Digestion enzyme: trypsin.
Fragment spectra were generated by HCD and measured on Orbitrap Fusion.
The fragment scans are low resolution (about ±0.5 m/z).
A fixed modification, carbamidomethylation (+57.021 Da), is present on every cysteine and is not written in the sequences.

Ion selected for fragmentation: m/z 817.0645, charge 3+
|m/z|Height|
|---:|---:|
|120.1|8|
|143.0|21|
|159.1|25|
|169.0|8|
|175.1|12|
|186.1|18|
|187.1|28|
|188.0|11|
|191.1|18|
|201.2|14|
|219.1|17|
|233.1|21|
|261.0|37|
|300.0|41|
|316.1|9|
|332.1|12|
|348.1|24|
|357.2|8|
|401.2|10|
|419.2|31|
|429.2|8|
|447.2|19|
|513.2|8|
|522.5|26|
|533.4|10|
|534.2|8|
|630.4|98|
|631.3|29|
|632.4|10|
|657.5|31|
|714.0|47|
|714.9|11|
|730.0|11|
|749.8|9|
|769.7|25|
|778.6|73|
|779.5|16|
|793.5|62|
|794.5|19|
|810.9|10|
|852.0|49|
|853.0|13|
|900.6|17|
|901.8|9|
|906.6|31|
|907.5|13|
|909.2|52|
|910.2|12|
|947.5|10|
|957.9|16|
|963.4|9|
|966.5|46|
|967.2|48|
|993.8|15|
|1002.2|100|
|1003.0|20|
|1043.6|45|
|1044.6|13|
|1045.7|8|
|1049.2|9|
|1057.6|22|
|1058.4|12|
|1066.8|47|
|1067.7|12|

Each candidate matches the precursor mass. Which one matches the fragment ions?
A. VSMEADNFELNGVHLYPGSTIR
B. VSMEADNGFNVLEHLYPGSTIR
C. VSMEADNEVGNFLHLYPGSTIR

VSMEADNFELNGVHLYPGSTIR, option A. Matched b and y fragment ions: 19 for A, 17 for B and 16 for C.

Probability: 99%
Matched peaks: 120.1 F immonium, 159.1 a2, 175.1 y1, 187.1 b2, 429.2 b4-H2O, 447.2 b4, 522.5 y9^2, 533.4 y5, 630.4 y6, 631.3 y6+i, 657.5 y12^2, 714.0 y13^2, 778.6 y14^2, 793.5 y7, 794.5 y7+i, 852.0 y15^2, 906.6 y8, 907.5 y8+i, 909.2 y16^2, 966.5 y17^2, 1002.2 y18^2, 1043.6 y9, 1044.6 y9+i, 1066.8 y19^2